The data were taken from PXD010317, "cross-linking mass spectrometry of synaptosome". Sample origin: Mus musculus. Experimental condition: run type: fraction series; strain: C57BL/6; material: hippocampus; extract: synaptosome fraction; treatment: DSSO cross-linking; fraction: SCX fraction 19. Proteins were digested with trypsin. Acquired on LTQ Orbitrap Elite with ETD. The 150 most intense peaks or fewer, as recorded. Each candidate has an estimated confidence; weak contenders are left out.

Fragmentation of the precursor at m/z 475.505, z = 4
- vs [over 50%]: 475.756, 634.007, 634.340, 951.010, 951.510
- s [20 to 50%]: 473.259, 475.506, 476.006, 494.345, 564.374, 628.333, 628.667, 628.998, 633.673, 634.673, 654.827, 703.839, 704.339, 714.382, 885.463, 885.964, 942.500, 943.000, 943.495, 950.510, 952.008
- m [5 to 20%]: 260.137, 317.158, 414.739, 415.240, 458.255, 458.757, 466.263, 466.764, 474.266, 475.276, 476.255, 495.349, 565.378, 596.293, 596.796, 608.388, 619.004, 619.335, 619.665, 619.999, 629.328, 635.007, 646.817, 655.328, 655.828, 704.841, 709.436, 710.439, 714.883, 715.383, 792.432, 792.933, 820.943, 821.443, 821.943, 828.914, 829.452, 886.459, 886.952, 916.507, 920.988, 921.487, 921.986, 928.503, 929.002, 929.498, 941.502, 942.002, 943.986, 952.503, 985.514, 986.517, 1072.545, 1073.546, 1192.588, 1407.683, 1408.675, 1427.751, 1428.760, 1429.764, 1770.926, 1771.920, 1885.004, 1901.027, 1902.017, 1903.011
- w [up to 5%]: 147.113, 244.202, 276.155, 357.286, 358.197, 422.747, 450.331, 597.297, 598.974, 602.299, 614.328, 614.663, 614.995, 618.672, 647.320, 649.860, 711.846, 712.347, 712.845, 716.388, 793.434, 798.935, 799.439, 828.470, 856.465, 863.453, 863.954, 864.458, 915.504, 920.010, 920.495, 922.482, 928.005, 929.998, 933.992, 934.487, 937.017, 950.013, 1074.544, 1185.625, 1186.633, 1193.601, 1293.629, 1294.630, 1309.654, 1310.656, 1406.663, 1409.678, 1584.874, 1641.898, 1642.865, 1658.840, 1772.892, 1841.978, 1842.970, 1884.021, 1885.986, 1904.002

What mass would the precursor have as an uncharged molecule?
The expression (m/z − 1.00728) × 4 evaluates to 1897.991 Da.

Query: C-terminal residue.
That is lysine (K).

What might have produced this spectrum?
IILHNTM[Oxidation]ESLLERGEK (confidence 99%)

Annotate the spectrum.
475.756 prec++++ M+1, 475.506 prec++++, 633.673 prec+++, 476.006 prec++++ M+2, 494.345 c4, 885.964 c15++ M+1, 703.839 z12++, 473.259 z4, 885.463 c15++, 704.339 z12++ M+1, 714.382 c12++, 886.459 c15++ M+2, 820.943 c14++, 714.883 c12++ M+1, 474.266 z4+H, 414.739 z7++, 821.443 c14++ M+1, 260.137 z2, 596.293 z10++, 709.436 c6, 1072.545 c9, 1428.760 c12 M+1, 458.255 z8++, 1427.751 c12, 317.158 z3, 985.514 c8, 1407.683 z12+H, 792.933 c13++ M+1, 596.796 z10++ M+1, 476.255 prec++++ M+3, 608.388 c5, 792.432 c13++, 704.841 z12++ M+2, 715.383 c12++ M+2, 495.349 c4 M+1, 821.943 c14++ M+2, 1073.546 c9 M+1, 1408.675 z12+H M+1, 646.817 z11++, 916.507 z8+H, 415.240 z7++ M+1, 1429.764 c12 M+2, 710.439 c6 M+1, 1192.588 z10+H, 986.517 c8 M+1, 828.914 z14++, 458.757 z8++ M+1, 793.434 c13++ M+2, 647.320 z11++ M+1, 244.202 c2, 276.155 y2, 1293.629 z11+H, 1185.625 c10, 649.860 c11++, 1406.663 z12, 828.470 z7, 1193.601 z10+H M+1, 1409.678 z12+H M+2, 602.299 z5, 147.113 y1, 856.465 c7, 597.297 z10++ M+2, 1294.630 z11+H M+1, 358.197 z6++, 1186.633 c10 M+1, 915.504 z8, 1074.544 c9 M+2, 357.286 c3

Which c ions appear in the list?
c2, c3, c4, c5, c6, c7, c8, c9, c10, c11, c12, c13, c14 and c15.

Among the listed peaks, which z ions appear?
z2, z3, z4, z5, z6, z7, z8, z10, z11, z12 and z14.